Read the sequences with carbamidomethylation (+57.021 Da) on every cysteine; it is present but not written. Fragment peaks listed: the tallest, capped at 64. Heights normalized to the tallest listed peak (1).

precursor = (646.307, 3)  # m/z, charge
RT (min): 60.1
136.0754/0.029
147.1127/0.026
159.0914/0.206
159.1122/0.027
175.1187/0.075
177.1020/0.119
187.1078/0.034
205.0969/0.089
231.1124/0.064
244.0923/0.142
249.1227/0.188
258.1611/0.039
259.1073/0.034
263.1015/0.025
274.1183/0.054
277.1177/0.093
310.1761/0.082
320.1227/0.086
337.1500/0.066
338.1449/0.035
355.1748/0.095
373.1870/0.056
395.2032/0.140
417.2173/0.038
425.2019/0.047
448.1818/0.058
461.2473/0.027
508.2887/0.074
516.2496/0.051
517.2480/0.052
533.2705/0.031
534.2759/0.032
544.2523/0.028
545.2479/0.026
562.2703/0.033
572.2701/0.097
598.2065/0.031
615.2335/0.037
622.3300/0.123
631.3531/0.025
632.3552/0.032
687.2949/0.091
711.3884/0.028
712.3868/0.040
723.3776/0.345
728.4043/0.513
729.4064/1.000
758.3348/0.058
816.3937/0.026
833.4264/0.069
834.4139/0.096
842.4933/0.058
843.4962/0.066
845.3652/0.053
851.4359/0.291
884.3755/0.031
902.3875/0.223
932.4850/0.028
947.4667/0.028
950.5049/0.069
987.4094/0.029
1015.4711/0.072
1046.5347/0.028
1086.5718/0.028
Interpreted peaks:
ion	m/z
Y immonium	136.0754
W immonium	159.0914
a2	159.1122
y1	175.1187
b2	187.1078
b3-18	355.1748
b3	373.1870
y3	395.2032
y7-18(2+)	417.2173
y4	508.2887
y5	622.3300
y6	723.3776
y7-18	833.4264
y7-17	834.4139
y7	851.4359
y8-18	932.4850
y8	950.5049
b9	987.4094
y9-18	1046.5347
Match: VSWVDDNGNVQTNLGYR (0.99)
Mods: none
Molecular formula: C83H125N25O29
Calculated mass: 1935.9075 Da
Intensity explained: 31%
Backbone bonds with an ion: 9 of 16
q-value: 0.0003
Species: Segatella baroniae
Measured neutral mass: 1935.899 Da
Order not fixed by the main ion series: V1-S2, V4-N9, G15-Y16
Another precursor seems to contribute: EFIGSADFDYK/2 at m/z 646.29, with y1 147.1127, b2 277.1177, y2 310.1761, y3 425.2019, y4 572.2701, y5 687.2949, y6 758.3348, y7 845.3652, y8 902.3875, y9 1015.4711

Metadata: Organism(s): Segatella baroniae B14. Recorded for this sample: strain: B14; material: cells; medium: M2-B. Digestion protease: trypsin. Mass spectrometer: Q Exactive HF. Fragmentation method: HCD.